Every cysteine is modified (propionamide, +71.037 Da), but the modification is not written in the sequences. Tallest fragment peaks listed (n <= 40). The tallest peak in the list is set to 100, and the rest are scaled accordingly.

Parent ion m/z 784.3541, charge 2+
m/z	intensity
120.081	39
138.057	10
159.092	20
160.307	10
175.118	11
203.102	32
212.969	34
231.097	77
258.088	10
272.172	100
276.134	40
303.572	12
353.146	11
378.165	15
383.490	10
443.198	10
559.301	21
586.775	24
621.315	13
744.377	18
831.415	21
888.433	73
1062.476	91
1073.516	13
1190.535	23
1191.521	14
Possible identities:
* TEFQCGSGQCIPR, probability 99%
Modified residues: only the fixed ones; Formula: C64H102N20O22S2; Calculated mass: 1566.6919 Da; Precursor error: +1.1 ppm; Share of listed intensity explained: 75%; Cleavages seen: 9 of 12; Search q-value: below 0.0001; Protein match: Low-density lipoprotein receptor-related protein 2 (LRP2, F1N6H1); Residues: 186-198; Precursor neutral mass: 1566.694 Da; Residues the ladder does not order: T1-E2, G8-Q9, C10-I11
Fragment ions:
120.081	39	immonium F
138.057	10	?
159.092	20	?
160.307	10	?
175.118	11	y1
203.102	32	a2
212.969	34	?
231.097	77	b2
258.088	10	?
272.172	100	y2
276.134	40	internal FQ
303.572	12	?
353.146	11	?
378.165	15	b3
383.490	10	?
443.198	10	?
559.301	21	y4
586.775	24	?
621.315	13	?
744.377	18	y6
831.415	21	y7
888.433	73	y8
1062.476	91	y9
1073.516	13	?
1190.535	23	y10
1191.521	14	?

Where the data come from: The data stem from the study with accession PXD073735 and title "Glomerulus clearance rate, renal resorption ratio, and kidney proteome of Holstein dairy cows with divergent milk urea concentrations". Sample: Bos taurus. Conditions of this sample: strain: German Holstein; material: kidney cortex and medulla; medium: total mixed ration, 15% crude protein. Cleavage enzyme: trypsin. The instrument in this experiment was Q Exactive HF.